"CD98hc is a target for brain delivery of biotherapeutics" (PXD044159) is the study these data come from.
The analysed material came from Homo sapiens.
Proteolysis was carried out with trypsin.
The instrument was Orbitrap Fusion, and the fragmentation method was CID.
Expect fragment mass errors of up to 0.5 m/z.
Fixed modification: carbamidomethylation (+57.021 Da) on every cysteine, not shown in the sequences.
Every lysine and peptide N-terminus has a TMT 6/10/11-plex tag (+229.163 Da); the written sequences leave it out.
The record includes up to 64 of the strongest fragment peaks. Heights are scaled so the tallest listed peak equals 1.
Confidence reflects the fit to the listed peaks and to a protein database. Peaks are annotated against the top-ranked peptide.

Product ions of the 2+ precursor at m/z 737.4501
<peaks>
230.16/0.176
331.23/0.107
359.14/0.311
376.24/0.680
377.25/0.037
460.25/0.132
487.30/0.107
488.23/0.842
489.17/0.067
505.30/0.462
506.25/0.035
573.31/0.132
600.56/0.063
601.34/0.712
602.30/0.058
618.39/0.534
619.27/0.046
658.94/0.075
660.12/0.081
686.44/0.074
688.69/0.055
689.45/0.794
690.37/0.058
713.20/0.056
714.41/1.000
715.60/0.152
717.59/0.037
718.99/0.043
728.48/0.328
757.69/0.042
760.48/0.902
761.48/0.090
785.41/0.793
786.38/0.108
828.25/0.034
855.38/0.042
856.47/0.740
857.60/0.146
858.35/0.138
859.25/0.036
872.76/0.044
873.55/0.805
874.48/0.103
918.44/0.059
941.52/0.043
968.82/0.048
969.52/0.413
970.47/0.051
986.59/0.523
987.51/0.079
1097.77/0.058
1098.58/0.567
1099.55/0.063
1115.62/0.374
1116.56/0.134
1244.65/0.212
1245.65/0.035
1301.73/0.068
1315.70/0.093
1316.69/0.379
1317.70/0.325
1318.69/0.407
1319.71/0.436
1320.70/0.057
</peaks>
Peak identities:
  376.24 y1 +K
  505.30 y2 +E
  618.39 y3 +L
  689.45 y4 +A
  760.48 y5 +A
  873.55 y6 +L
  986.59 y7 +I
  1115.62 y8 +E
  359.14 b1 +Q[+0.9840]
  488.23 b2 +E
  601.34 b3 +I
  714.41 b4 +L
  785.41 b5 +A
  856.47 b6 +A
  969.52 b7 +L
  1098.58 b8 +E
  487.30 y2-H2O
  1097.77 y8-H2O
  331.23 a1
  460.25 a2
  573.31 a3
  686.44 a4
  941.52 a7
  728.48 p-H2O 2+
  377.25 y1 isotope
  489.17 b2 isotope
  506.25 y2 isotope
  602.30 b3 isotope
  619.27 y3 isotope
  690.37 y4 isotope
  715.60 b4 isotope
  761.48 y5 isotope
  786.38 b5 isotope
  857.60 b6 isotope
  874.48 y6 isotope
  970.47 b7 isotope
  987.51 y7 isotope
  1099.55 b8 isotope
  1116.56 y8 isotope
Best candidate: Q[+0.9840]EILAALEK
Match probability: 0.99
Not ruled out: n/a
Modified residues: deamidation on Q1; Chemical formula: C61[13C]8H118N12[15N]2O20; Calculated monoisotopic mass: 1472.8856 Da; Matched intensity: 81%; Backbone bonds with an ion: 8 of 8; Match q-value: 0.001; Protein match: Prosaposin (PSAP, P07602); Position in protein: 430-438; Species: Homo sapiens